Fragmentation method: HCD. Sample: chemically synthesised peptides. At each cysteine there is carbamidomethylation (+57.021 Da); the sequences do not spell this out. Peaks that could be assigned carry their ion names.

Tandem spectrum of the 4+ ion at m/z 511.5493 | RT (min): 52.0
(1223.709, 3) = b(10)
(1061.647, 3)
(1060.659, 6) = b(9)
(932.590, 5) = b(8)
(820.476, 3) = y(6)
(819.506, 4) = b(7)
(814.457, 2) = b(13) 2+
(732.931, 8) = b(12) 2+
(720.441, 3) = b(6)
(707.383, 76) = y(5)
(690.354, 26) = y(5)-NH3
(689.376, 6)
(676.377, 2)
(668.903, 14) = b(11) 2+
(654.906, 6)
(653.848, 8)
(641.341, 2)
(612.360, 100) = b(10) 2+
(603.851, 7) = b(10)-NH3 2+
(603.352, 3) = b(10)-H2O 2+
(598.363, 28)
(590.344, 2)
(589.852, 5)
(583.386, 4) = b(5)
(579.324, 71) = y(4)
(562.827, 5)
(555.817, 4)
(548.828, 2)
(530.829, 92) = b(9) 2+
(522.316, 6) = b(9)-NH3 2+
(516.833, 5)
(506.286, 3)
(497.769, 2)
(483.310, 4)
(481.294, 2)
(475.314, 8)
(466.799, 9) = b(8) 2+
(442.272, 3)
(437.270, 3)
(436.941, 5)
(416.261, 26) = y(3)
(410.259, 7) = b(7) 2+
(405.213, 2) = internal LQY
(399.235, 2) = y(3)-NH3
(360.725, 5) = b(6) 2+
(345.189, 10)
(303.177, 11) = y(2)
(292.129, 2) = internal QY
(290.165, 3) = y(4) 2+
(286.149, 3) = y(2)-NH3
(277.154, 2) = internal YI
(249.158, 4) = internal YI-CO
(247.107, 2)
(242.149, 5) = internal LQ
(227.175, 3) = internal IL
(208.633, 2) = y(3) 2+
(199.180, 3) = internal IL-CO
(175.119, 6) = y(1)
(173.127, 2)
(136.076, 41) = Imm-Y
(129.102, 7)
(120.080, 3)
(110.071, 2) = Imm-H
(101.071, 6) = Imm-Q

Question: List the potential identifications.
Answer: KEILVHVLQYIQYLQR
Estimated probability: 99%

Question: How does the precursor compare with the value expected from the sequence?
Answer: The calculated value is m/z 511.5492, and the resulting error is +0.2 ppm.

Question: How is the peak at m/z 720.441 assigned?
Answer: The ion at m/z 720.441 is b(6), corresponding to the first 6 residues (KEILVH), charge 1+.

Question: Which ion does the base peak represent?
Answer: For m/z 612.360, the assignment is b(10) 2+: the first 10 residues (KEILVHVLQY), charge 2+.

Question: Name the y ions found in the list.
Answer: y1, y2, y3, y4, y5 and y6.